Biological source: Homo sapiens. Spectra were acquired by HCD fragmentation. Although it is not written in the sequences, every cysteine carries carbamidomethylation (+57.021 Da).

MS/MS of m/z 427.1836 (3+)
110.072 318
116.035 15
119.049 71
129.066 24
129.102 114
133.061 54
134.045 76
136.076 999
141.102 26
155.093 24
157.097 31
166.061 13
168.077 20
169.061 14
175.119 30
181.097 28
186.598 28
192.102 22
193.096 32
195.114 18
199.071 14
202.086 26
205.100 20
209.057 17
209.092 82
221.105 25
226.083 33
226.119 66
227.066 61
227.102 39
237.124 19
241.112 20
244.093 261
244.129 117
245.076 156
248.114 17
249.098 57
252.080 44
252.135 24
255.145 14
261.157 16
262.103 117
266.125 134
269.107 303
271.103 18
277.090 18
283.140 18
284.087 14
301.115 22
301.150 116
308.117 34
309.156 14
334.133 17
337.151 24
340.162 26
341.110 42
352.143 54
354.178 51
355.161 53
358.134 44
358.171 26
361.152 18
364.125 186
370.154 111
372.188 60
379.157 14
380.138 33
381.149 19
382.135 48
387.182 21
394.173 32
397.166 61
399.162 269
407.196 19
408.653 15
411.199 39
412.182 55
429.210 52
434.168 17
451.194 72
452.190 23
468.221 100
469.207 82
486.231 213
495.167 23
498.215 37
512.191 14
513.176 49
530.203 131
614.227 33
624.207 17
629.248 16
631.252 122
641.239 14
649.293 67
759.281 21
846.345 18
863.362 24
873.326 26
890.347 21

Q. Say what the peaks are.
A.
110.072: Imm-H
116.035: y1-H2O
134.045: y1
136.076: Imm-Y
186.598: b3^2+
226.119: b2-H2O
227.102: b2-NH3
241.112: internal-MH-CO
244.093: y2-H2O
244.129: b2
245.076: y2-NH3
262.103: y2
266.125: internal-HQ
269.107: internal-MH
301.115: internal-DQG
352.143: internal-TMH-H2O
354.178: b3-H2O
355.161: b3-NH3
358.134: internal-DQGG
370.154: internal-TMH
372.188: b3
381.149: y3-H2O
382.135: y3-NH3
397.166: internal-MHQ
399.162: y3
411.199: b4-H2O
412.182: b4-NH3
429.210: b4
468.221: b5-H2O
469.207: b5-NH3
486.231: b5
498.215: internal-TMHQ
512.191: y4-H2O
513.176: y4-NH3
530.203: y4
614.227: y5-NH3
631.252: y5
649.293: b6
890.347: y8-H2O

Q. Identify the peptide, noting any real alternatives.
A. KDQGGYTMHQD
Match confidence: 99%

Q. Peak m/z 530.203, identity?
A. m/z 530.203: y4, the last 4 residues (MHQD), charge 1+.

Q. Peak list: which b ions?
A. b2, b3, b4, b5 and b6.

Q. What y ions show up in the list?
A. y1, y2, y3, y4 and y5.

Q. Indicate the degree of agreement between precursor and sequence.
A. theoretical_mz=427.1839; error=-0.7 ppm.